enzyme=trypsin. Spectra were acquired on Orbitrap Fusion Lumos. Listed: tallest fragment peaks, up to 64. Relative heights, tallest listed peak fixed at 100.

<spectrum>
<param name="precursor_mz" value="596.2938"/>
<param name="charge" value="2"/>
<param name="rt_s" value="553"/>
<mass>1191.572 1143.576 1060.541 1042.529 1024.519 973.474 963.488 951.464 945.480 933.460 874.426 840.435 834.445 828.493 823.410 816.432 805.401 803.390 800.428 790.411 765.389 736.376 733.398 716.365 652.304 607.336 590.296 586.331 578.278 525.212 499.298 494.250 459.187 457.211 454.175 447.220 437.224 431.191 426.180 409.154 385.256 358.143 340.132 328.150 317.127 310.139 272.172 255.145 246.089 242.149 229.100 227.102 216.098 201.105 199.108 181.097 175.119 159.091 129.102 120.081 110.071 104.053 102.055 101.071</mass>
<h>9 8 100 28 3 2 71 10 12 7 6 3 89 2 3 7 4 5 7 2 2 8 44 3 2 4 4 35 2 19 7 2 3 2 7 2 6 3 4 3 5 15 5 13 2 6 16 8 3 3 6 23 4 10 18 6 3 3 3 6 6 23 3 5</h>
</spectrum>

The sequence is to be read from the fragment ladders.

A precursor at m/z 596.2938 with charge 2+ means a neutral mass of 1190.573 Da.

In the y series, reading runs from the C-terminus and begins at water plus a proton (19.018):
y1 175.119: +156.101 = R
y2 272.172: +97.053 = P
y3 385.256: +113.084 = L/I
y4 499.298: +114.042 = N
y5 586.331: +87.033 = S
y6 733.398: +147.067 = F
y7 834.445: +101.047 = T
y8 963.488: +129.043 = E
y9 1060.541: +97.053 = P
Gap from the last y ion to MH+: 131.04 = M

Reading from the N-terminal end, the b series starts at a proton (1.007):
b2 229.100: +228.093 = a gap that may be D + L/I, or E + V, or M + P, or N + N (this step gives no order)
b3 358.143: +129.043 = E
b4 459.187: +101.044 = T

Peptide matched to the spectrum: MPETFSNLPR, computed mass 1190.575 Da. The ladders do not distinguish L from I.

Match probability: 99%
Interpreted peaks:
mz,ion
175.119,y1
272.172,y2
385.256,y3
499.298,y4
586.331,y5
733.398,y6
834.445,y7
963.488,y8
1060.541,y9
229.100,b2
358.143,b3
459.187,b4
255.145,y2-17
716.365,y6-17
816.432,y7-18
945.480,y8-18
1042.529,y9-18
340.132,b3-18
201.105,a2
199.108,PE-28 internal
227.102,PE internal
310.139,PET-18 internal
328.150,PET internal
102.055,immonium E
104.053,immonium M
120.081,immonium F